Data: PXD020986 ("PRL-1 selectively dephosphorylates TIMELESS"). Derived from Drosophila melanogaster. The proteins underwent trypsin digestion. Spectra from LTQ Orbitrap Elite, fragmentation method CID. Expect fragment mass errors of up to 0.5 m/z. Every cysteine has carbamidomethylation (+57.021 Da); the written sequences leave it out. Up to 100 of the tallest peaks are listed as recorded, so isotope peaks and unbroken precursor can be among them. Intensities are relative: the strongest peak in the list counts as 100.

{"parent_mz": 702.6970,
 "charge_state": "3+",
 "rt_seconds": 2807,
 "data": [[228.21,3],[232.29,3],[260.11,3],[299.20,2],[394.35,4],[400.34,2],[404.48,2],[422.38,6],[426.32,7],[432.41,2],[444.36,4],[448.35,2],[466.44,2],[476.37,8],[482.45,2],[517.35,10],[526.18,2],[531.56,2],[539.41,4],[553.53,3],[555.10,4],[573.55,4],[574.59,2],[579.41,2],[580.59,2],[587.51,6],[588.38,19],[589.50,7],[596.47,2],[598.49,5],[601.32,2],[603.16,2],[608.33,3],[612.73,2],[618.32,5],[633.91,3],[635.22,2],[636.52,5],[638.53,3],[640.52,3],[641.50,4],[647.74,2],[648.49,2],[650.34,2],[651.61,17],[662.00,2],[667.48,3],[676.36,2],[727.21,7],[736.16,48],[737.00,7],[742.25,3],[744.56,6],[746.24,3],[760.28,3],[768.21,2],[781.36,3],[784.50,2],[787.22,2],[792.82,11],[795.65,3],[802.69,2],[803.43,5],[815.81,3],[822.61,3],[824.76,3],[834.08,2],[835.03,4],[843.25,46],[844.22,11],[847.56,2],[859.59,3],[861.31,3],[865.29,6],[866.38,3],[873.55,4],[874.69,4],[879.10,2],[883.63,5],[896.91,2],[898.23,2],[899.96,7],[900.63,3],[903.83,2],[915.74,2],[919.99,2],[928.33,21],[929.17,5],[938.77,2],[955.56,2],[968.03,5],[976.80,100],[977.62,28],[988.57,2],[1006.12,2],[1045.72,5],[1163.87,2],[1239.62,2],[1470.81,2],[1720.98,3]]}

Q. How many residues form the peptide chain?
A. The peptide is 22 residues long.

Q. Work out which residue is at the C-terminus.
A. Arginine, written R.

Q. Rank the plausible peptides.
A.
1) GPPGITLPAEKGDEGVAGLDGR 99%

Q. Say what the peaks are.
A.
232.29  y2
422.38  b5
517.35  y5
531.56  b11(2+)
587.51  y12(2+)
588.38  y6
589.50  y6 iso1
636.52  b7
651.61  y20(3+) or y13(2+)
736.16  y15(2+)
744.56  y8
792.82  y16(2+)
795.65  b17(2+)
843.25  y17(2+)
873.55  y9
928.33  y19(2+)
976.80  y20(2+)
988.57  y10
1045.72  y11
1470.81  y15

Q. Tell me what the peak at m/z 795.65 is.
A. The identity of the m/z 795.65 peak is b17(2+): the first 17 residues (GPPGITLPAEKGDEGVA), charge 2+.

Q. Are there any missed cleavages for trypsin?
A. It contains 1, located after K11.

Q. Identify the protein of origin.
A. Viking, isoform A (vkg, Q9VMV5), residues 1248 to 1269.